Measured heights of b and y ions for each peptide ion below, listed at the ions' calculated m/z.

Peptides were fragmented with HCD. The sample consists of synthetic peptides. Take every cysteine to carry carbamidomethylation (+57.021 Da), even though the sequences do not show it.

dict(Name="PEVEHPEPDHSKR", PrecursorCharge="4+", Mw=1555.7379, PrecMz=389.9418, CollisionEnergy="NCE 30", peaks=[(175.119,0.12,"y1"),(227.103,0.11,"b2"),(264.156,0.08,"y4++"),(296.640,0.01,"b5++"),(303.214,0.02,"y2"),(322.498,0.04,"y8+++"),(326.171,0.03,"b3"),(368.184,0.02,"y9+++"),(370.196,0.13,"y6++"),(390.246,1.00,"y3"),(409.688,0.01,"b7++"),(444.221,0.02,"y11+++"),(455.214,0.05,"b4"),(483.244,0.07,"y8++"),(515.727,0.01,"b9++"),(527.305,0.05,"y4"),(551.773,0.02,"y9++"),(592.273,0.03,"b5"),(642.332,0.02,"y5"),(739.385,0.11,"y6"),(868.427,0.01,"y7"),(965.480,0.02,"y8")])

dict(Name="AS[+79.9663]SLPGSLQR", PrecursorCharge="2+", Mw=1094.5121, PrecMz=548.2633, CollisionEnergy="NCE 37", peaks=[(175.119,0.07,"y1"),(239.043,0.01,"b2"),(303.178,0.02,"y2"),(326.075,0.01,"b3"),(329.188,0.20,"y6++"),(416.262,0.02,"y3"),(503.294,0.04,"y4"),(560.315,0.16,"y5"),(657.368,1.00,"y6"),(770.452,0.03,"y7"),(857.484,0.03,"y8")])

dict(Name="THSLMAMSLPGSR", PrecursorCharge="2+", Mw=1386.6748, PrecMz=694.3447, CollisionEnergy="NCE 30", peaks=[(175.119,0.07,"y1"),(239.114,0.87,"b2"),(326.146,0.24,"b3"),(416.225,0.21,"y4"),(439.230,0.11,"b4"),(529.309,0.06,"y5"),(570.270,0.09,"b5"),(616.341,0.17,"y6"),(641.308,0.08,"b6"),(643.821,0.14,"y12++"),(747.382,0.28,"y7"),(772.348,0.05,"b7"),(818.419,0.41,"y8"),(859.380,0.01,"b8"),(949.459,0.41,"y9"),(972.464,0.01,"b9"),(1062.543,0.34,"y10"),(1149.575,1.00,"y11")])

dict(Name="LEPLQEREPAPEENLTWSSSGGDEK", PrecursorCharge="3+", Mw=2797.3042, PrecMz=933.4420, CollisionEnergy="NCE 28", peaks=[(147.113,0.05,"y1"),(243.134,0.40,"b2"),(276.155,0.20,"y2"),(448.204,0.10,"y4"),(505.225,0.20,"y5"),(592.257,0.20,"y6"),(679.289,0.40,"y7"),(766.321,0.90,"y8"),(818.360,0.25,"y15++"),(873.439,0.15,"b15++"),(902.405,0.10,"y17++"),(952.401,0.75,"y9"),(995.516,0.10,"b8"),(1044.977,0.10,"y19++"),(1053.448,1.00,"y10"),(1147.550,0.10,"b20++"),(1163.605,0.45,"b10"),(1166.532,0.20,"y11"),(1173.528,0.20,"y21++"),(1278.596,0.65,"y23++"),(1280.575,0.15,"y12"),(1389.701,0.10,"b12"),(1409.618,0.10,"y13"),(1635.713,0.10,"y15")])

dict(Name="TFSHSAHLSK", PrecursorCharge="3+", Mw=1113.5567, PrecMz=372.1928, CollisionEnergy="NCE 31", peaks=[(147.113,0.67,"y1"),(234.145,0.81,"y2"),(242.648,0.05,"y4++"),(249.123,0.17,"b2"),(321.682,0.05,"y6++"),(347.229,0.36,"y3"),(390.212,0.67,"y7++"),(433.728,0.71,"y8++"),(484.288,0.17,"y4"),(507.262,0.24,"y9++"),(555.325,0.21,"y5"),(642.357,1.00,"y6"),(768.342,0.05,"b7"),(779.416,0.07,"y7")])

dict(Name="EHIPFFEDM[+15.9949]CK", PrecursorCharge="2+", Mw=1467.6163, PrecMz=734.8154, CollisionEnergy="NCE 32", peaks=[(267.109,1.00,"b2"),(307.143,0.03,"y2"),(380.193,0.58,"b3"),(454.179,0.09,"y3"),(545.223,0.02,"y8++"),(569.206,0.06,"y4"),(698.248,0.03,"y5"),(845.317,0.06,"y6"),(992.385,0.03,"y7"),(1089.438,0.39,"y8"),(1202.522,0.04,"y9")])

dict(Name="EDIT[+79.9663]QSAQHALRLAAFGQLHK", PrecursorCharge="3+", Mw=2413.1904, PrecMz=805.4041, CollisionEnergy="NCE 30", peaks=[(147.113,0.10,"y1"),(245.077,0.24,"b2"),(284.172,0.16,"y2"),(358.161,0.06,"b3"),(397.256,0.05,"y3"),(570.835,0.10,"y10++"),(582.336,0.05,"y5"),(627.378,0.10,"y11++"),(662.896,0.14,"y12++"),(715.825,0.03,"b12++"),(729.404,0.06,"y6"),(731.425,0.28,"y13++"),(795.455,0.16,"y14++"),(800.441,0.20,"y7"),(807.885,0.05,"b14++"),(830.973,0.41,"y15++"),(871.478,0.09,"y8"),(874.489,1.00,"y16++"),(938.519,0.38,"y17++"),(1066.020,0.06,"b19++")])

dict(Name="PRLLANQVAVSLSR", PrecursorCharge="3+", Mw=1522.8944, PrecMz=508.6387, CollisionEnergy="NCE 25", peaks=[(175.119,0.01,"y1"),(254.161,0.01,"b2"),(262.151,0.03,"y2"),(281.171,0.02,"y5++"),(316.690,0.01,"y6++"),(333.208,0.06,"b6++"),(375.235,0.06,"y3"),(397.238,0.54,"b7++"),(446.772,0.16,"b8++"),(462.267,0.33,"y4"),(480.329,0.03,"b4"),(482.290,0.09,"b9++"),(531.825,0.01,"b10++"),(551.366,0.07,"b5"),(561.336,0.38,"y5"),(632.373,1.00,"y6"),(665.409,0.11,"b6"),(731.441,0.17,"y7"),(793.468,0.34,"b7"),(892.536,0.05,"b8"),(963.573,0.04,"b9")])

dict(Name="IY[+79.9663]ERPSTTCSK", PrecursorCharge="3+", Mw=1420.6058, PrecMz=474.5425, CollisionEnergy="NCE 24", peaks=[(147.113,0.02,"y1"),(234.145,0.02,"y2"),(321.636,0.05,"b4++"),(357.121,0.09,"b2"),(390.681,0.03,"y7++"),(413.678,0.01,"b6++"),(464.202,0.01,"b7++"),(468.732,0.04,"y8++"),(495.223,0.02,"y4"),(514.726,0.01,"b8++"),(533.253,0.41,"y9++"),(594.741,0.02,"b9++"),(596.271,0.01,"y5"),(638.257,0.01,"b10++"),(642.265,0.02,"b4"),(654.768,1.00,"y10++"),(780.356,0.03,"y7")])

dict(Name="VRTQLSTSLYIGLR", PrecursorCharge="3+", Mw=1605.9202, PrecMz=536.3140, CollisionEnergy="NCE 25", peaks=[(175.119,0.04,"y1"),(229.658,0.03,"y4++"),(243.145,0.02,"b4++"),(256.177,0.01,"b2"),(288.203,0.04,"y2"),(299.687,0.03,"b5++"),(311.190,0.11,"y5++"),(343.203,0.11,"b6++"),(345.224,0.49,"y3"),(367.732,0.03,"y6++"),(393.727,0.02,"b7++"),(411.248,0.01,"y7++"),(437.243,0.04,"b8++"),(458.309,0.56,"y4"),(461.771,0.05,"y8++"),(485.283,0.16,"b4"),(493.785,0.04,"b9++"),(505.287,0.02,"y9++"),(575.317,0.04,"b10++"),(598.367,0.16,"b5"),(621.372,1.00,"y5"),(685.399,0.11,"b6"),(734.456,0.21,"y6"),(786.447,0.10,"b7"),(821.488,0.19,"y7"),(873.479,0.18,"b8"),(922.536,0.11,"y8"),(986.563,0.20,"b9"),(1009.568,0.03,"y9"),(1149.626,0.07,"b10")])

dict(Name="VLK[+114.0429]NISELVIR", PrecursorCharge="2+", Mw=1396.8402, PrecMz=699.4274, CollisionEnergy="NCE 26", peaks=[(175.119,0.11,"y1"),(213.160,0.09,"b2"),(288.203,0.14,"y2"),(387.271,0.10,"y3"),(455.298,0.36,"b3"),(500.355,0.09,"y4"),(569.341,0.07,"b4"),(593.351,1.00,"y9++"),(629.398,0.08,"y5"),(649.893,0.34,"y10++"),(682.425,0.23,"b5"),(716.430,0.54,"y6"),(769.457,0.03,"b6"),(829.514,0.24,"y7"),(898.499,0.05,"b7"),(943.557,0.70,"y8"),(1011.583,0.07,"b8"),(1110.652,0.07,"b9"),(1185.695,0.21,"y9"),(1223.736,0.07,"b10")])